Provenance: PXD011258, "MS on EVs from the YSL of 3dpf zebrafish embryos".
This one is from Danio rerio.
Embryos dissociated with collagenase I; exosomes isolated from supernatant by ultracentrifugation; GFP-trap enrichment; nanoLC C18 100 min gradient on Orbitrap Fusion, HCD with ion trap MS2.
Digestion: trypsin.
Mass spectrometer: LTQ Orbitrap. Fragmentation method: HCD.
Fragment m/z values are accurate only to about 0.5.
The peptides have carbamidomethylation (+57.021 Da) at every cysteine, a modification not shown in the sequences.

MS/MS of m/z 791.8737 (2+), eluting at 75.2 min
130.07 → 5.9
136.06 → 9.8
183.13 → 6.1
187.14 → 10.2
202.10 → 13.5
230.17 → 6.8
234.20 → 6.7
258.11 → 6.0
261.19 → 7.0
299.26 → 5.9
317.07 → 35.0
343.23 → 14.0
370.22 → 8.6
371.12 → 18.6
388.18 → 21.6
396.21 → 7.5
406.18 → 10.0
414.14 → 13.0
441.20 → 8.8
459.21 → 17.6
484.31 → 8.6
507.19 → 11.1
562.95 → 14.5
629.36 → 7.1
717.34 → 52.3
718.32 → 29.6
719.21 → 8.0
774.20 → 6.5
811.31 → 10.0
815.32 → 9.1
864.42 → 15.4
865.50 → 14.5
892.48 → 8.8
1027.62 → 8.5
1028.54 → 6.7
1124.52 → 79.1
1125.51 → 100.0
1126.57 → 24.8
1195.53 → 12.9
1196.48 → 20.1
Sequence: SNDAAPYFPLTGDSK [0.99]
Chemical formula: C70H103N17O25; Monoisotopic mass: 1581.7311 Da; Mass error: +1.1 ppm; Cleavages seen: 10 of 14; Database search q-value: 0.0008; Measured neutral mass: 1581.733 Da; Stretches of unproven order: S1-N2, P9-L10, G12-D13, S14-K15
Explained peaks:
m/z 1124.52: y10
m/z 717.34: y7
m/z 317.07: b3
m/z 718.32: y7 13C
m/z 388.18: b4 or y4-H2O
m/z 371.12: b4-NH3
m/z 459.21: b5
m/z 864.42: y8
m/z 562.95: y10^2
m/z 202.10: b2
m/z 1195.53: y11
m/z 507.19: y5
m/z 406.18: y4
m/z 136.06: immonium Y
m/z 441.20: b5-H2O
m/z 370.22: b4-H2O
m/z 1027.62: y9
m/z 234.20: y2
m/z 1028.54: y9 13C
m/z 130.07: y1-NH3
m/z 299.26: b3-H2O